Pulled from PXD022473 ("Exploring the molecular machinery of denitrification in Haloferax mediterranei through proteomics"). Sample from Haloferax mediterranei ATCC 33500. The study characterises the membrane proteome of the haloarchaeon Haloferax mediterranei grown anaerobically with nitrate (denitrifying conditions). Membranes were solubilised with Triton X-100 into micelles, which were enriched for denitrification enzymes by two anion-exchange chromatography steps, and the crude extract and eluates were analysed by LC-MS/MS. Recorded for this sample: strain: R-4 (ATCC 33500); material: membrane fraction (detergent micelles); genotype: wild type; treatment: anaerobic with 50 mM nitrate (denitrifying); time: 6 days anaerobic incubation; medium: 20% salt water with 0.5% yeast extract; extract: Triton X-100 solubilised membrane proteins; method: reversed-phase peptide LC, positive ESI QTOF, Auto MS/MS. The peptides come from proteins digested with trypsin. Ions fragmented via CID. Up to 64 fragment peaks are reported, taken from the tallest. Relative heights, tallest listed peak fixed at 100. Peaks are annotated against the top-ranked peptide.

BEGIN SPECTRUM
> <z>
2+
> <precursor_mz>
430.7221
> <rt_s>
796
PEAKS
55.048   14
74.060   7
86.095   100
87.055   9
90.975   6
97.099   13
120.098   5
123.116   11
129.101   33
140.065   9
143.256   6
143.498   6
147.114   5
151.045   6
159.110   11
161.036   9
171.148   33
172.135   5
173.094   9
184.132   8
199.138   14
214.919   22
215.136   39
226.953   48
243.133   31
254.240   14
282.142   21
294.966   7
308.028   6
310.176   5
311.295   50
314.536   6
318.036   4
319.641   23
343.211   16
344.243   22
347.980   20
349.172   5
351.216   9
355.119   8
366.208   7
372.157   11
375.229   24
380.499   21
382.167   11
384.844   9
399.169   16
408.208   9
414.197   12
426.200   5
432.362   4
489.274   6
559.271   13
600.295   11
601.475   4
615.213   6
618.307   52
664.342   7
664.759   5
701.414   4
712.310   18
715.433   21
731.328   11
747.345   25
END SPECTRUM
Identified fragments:
86.095  imm. L/I
87.055  imm. N
129.101  y1-H2O
147.114  y1
215.136  a2
243.133  b2
375.229  y3
489.274  y4
600.295  y5-H2O
618.307  y5
747.345  y6
Putative IDs:
  LEENVEK: highly likely, 95%
Modifications: none
Elemental formula: C36H61N9O15
Theoretical neutral mass: 859.4287 Da
Explained intensity: 34%
Cleavages seen: 5 of 6
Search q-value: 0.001
Protein: Phage-shock protein (pspA, I3R7X6)
Organism: Haloferax mediterranei
Observed mass: 859.430 Da